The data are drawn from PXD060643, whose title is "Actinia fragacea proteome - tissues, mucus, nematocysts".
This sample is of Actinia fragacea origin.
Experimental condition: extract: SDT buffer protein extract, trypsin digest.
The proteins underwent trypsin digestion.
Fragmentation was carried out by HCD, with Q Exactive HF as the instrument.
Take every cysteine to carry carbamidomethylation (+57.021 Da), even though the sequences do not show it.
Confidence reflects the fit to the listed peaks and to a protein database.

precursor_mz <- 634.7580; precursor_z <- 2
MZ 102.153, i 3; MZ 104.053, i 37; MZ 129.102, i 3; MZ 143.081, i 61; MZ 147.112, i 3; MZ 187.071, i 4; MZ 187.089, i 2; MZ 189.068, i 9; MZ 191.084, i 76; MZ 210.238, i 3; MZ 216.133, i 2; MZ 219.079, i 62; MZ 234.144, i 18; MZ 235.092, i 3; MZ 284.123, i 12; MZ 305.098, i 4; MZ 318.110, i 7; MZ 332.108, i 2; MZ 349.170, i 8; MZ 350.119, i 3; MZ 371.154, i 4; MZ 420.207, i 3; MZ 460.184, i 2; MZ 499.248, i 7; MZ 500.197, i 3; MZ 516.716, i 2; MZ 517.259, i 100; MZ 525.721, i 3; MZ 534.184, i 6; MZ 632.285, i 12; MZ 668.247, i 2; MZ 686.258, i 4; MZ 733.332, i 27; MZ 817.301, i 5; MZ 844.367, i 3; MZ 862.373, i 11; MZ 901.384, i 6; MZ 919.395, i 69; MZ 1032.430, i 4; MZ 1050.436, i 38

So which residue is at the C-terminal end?
Lysine, K.

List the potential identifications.
SMMGETDPADSK (confidence 99%)

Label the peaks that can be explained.
- y(1), 147.11
- y(2), 234.14
- y(3), 349.17
- y(4), 420.21
- y(5), 517.26
- y(6), 632.29
- y(7), 733.33
- y(8), 862.37
- y(9), 919.40
- y(10), 1050.44
- y(10) 2+, 525.72
- b(2), 219.08
- b(3), 350.12
- y(1)-H2O, 129.10
- y(2)-H2O, 216.13
- y(5)-H2O, 499.25
- y(8)-H2O, 844.37
- y(9)-H2O, 901.38
- y(10)-H2O, 1032.43
- y(10)-H2O 2+, 516.72
- b(3)-H2O, 332.11
- a(2), 191.08
- int(GE), 187.07
- int(MG), 189.07
- int(DPA), 284.12
- int(MGE), 318.11
- int(PADS), 371.15
- M immonium, 104.05